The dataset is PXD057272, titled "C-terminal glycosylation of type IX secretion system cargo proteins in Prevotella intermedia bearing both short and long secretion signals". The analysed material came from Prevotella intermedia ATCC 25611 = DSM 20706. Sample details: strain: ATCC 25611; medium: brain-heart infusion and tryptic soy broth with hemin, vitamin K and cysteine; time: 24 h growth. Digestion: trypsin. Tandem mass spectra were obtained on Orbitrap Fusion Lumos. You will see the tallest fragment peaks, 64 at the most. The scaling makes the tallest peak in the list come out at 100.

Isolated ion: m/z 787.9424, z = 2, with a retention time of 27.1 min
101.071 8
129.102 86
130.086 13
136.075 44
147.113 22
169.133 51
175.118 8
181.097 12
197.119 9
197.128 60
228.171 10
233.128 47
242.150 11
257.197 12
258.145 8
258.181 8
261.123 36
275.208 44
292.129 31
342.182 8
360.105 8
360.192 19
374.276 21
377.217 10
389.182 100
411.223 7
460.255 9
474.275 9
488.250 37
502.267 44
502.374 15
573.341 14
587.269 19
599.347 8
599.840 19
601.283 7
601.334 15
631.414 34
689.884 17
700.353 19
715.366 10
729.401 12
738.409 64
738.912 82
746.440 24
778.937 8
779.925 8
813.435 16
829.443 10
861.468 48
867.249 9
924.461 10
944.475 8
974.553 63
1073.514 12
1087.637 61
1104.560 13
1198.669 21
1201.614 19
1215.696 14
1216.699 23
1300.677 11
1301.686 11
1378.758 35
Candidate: VPYQLIDDEKVKK, probability 99%
Molecular formula: C72H119N17O22; Monoisotopic mass: 1573.8716 Da; Cleavages seen: 12 of 12; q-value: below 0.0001; Protein match: Formate--tetrahydrofolate ligase (fhs, A0A2D3NBK1); Protein's organism: Prevotella intermedia; Measured neutral mass: 1573.870 Da; Stretches of unproven order: none
Assigned peaks:
imm Q	101.071
y1-H2O+	129.102
y1-NH3+	130.086
imm Y	136.075
y1+	147.113
a2+	169.133
b2+	197.128
KV internal	228.171
PY-CO internal	233.128
QL internal	242.150
y2-H2O+	257.197
EK internal	258.145
y2-NH3+	258.181
PY internal	261.123
y2+	275.208
YQ internal	292.129
b3-H2O+	342.182
DDE internal	360.105
b3+	360.192
y3+	374.276
PYQ internal	389.182
a4+	460.255
b4+	488.250
PYQL internal	502.267
y4+	502.374
a5+	573.341
y10-H2O++	599.347
y10-NH3++	599.840
b5+	601.334
y5+	631.414
y11++	689.884
y12++	738.409
y12++ isotope	738.912
y6+	746.440
prec-H2O++	778.937
b7+	829.443
y7+	861.468
b8+	944.475
y8+	974.553
b9+	1073.514
y9+	1087.637
y10-NH3+	1198.669
b10+	1201.614
y10+	1215.696
b11+	1300.677
b11+ isotope	1301.686
y11+	1378.758